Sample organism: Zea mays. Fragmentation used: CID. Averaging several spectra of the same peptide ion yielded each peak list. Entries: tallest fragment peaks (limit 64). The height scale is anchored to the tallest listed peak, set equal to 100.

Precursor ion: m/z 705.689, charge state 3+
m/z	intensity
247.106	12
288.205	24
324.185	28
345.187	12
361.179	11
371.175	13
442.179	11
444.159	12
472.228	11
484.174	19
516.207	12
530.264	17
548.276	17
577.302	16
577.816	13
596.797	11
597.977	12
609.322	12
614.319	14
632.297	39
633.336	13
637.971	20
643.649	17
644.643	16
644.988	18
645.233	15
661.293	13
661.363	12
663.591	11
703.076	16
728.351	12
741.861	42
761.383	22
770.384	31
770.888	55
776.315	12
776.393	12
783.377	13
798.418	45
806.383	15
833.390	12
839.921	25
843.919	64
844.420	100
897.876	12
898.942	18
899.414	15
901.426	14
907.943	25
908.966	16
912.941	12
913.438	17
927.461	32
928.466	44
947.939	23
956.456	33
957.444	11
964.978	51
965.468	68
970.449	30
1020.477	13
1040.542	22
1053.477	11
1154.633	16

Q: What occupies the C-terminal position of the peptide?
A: Arginine, symbol R.

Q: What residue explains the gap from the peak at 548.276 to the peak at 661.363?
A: That is a gap of 113.087, so it matches leucine or isoleucine (L/I) (residue mass 113.084).

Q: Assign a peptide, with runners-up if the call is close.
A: SVNQFEQELIEHIEMLR - almost certain, 99%

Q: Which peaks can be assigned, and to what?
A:
y13 2+ 13C 844.420
y15 2+ 13C 965.468
y13 2+ 843.919
y12 2+ 13C 770.888
y15 2+ 964.978
y6 798.418
y15-NH3 2+ 956.456
y7 927.461
y12 2+ 770.384
y14 2+ 907.943
y2 288.205
y12-H2O 2+ 761.383
y8 1040.542
y14-H2O 2+ 898.942
y4 548.276
y4-H2O 530.264
y15 3+ 643.649
y9 2+ 577.302
y14-NH3 2+ 899.414
y10-NH3 2+ 633.336
y5 661.363